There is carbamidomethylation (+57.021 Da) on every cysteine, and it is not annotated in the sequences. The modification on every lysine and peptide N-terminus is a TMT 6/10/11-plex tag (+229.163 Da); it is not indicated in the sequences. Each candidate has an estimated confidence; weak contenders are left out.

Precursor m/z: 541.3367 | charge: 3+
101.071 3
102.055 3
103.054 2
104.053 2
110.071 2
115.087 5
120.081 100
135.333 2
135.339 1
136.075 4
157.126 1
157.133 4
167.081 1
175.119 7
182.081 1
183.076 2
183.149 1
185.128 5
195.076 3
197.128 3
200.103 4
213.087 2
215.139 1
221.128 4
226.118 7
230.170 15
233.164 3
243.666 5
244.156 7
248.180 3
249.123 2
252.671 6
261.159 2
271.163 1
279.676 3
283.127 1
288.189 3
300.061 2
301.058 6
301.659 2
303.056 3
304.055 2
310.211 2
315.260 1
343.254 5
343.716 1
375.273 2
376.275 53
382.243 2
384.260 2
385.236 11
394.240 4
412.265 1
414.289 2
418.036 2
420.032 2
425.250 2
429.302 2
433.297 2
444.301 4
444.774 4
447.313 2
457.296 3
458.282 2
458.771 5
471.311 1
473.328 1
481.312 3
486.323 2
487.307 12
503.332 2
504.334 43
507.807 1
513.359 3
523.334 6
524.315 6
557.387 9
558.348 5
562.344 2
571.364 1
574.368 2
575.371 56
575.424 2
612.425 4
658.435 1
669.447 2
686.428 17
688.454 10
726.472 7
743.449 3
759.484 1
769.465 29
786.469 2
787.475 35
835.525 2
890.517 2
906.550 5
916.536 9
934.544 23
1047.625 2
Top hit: ITLETFLAQK
Match confidence: 0.99
Precursor error: +1.6 ppm
From protein: Translation initiation factor IF-2 (infB, A0A6P1ZGM7)
Protein's organism: Oceanidesulfovibrio marinus
Neutral mass: 1620.988 Da
Order taken from the database: none
Fragment ions:
101.071	immonium Q
102.055	immonium E
120.081	immonium F
157.133	int LA-CO
185.128	int LA
197.128	int TL-H2O
200.103	int AQ
215.139	int TL
221.128	int TF-CO
230.170	tag ion
233.164	int FL-CO
244.156	y2-NH3^2+
249.123	int TF
252.671	y2^2+
261.159	int FL
279.676	y3-NH3^2+
288.189	y3^2+
315.260	a1
343.254	b1
376.275	y1
444.301	b2
486.323	y2-H2O
487.307	y2-NH3
504.334	y2
557.387	b3
558.348	y3-NH3
575.371	y3
658.435	a4
686.428	b4
688.454	y4
759.484	a5
769.465	b5-H2O
787.475	b5
835.525	y5
906.550	a6
916.536	b6-H2O
934.544	b6
1047.625	b7

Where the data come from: organism=Oceanidesulfovibrio marinus. Experimental condition: run type: fraction series; strain: CS1; material: cells. Proteolysis was carried out with trypsin. Fragmentation by HCD; spectra measured on Q Exactive Plus.